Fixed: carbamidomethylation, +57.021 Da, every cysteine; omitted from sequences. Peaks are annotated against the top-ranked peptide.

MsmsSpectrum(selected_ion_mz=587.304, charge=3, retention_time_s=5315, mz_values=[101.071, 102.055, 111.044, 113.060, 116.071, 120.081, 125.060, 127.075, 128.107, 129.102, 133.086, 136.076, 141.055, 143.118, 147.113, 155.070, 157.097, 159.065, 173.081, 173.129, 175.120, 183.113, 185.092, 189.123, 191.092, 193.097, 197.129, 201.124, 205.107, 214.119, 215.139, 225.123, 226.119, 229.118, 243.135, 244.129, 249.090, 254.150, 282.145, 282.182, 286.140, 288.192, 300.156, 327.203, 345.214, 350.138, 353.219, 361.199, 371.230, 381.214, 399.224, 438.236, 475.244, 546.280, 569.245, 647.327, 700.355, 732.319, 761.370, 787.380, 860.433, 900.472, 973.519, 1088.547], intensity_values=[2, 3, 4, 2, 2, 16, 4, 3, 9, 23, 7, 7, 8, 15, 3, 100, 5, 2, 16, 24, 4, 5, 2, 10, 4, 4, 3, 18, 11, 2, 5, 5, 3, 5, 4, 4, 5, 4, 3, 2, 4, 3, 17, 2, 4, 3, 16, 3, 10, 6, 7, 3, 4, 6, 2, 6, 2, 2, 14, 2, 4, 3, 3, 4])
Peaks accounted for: imm. E (102.055), a2 (173.129), y1 (175.120), b2-H2O (183.113), b2 (201.124), b3-H2O (282.182), int(LVN) (327.203), y2 (361.199), y3 (475.244), y4 (546.280), y5 (647.327), b13++ (700.355), y6 (761.370), b7 (787.380), y7 (860.433), b8 (900.472), y8 (973.519), y9 (1088.547)
Candidate: VTVEDKDLVNTANWR, confident, 99%
Modified residues: none; Formula: C76H122N22O26; Explained intensity: 22%; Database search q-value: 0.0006; Species: Homo sapiens; Residues the ladder does not order: V1-T2, V3-K6

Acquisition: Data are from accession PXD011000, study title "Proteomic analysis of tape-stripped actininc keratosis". The sample under study is from Homo sapiens. The study evaluates tape stripping of the stratum corneum as a non-invasive way to profile the skin proteome in actinic keratosis. Tape strips from lesional and normal skin of five patients were analysed by label-free LC-MS/MS, each in two technical replicate injections. Experimental condition: material: skin stratum corneum (tape strip); clinical group: actinic keratosis lesion. The peptides result from digestion with trypsin. Acquisition details: instrument Q Exactive, fragmentation HCD.